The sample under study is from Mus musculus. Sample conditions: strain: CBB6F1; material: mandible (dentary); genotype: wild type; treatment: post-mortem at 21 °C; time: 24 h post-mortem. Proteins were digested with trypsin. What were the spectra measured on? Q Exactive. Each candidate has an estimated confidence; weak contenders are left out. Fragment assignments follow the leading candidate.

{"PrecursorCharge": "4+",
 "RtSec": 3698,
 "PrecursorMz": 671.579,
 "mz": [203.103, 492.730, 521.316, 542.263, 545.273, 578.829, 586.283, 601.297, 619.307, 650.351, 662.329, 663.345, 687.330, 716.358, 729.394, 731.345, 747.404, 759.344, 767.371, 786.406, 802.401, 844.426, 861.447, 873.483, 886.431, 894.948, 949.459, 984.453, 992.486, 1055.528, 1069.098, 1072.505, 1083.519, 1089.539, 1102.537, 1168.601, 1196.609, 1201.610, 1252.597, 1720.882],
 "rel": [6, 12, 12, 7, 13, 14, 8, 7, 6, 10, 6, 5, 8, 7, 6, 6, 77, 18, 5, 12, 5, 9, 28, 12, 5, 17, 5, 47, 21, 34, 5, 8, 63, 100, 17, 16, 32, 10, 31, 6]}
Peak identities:
650.35: y5
747.40: y6 +P
861.45: y7 +N
992.49: y8 +M
1252.60: y10 +YP
1089.54: b11
545.27: b11++
716.36: b14++ +DQV
729.39: y6-H2O
844.43: y7-NH3
1072.51: b11-NH3
203.10: a2
601.30: internal PPKYD
Proposed sequence: TEGGTTVTVKDDQVYPMNPPKYDK
Confidence: 0.90
Calculated mass: 2682.2847 Da; Bond coverage: 6 of 23; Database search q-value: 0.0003; From protein: Myosin-1 (Myh1, Q5SX40); Observed mass: 2682.287 Da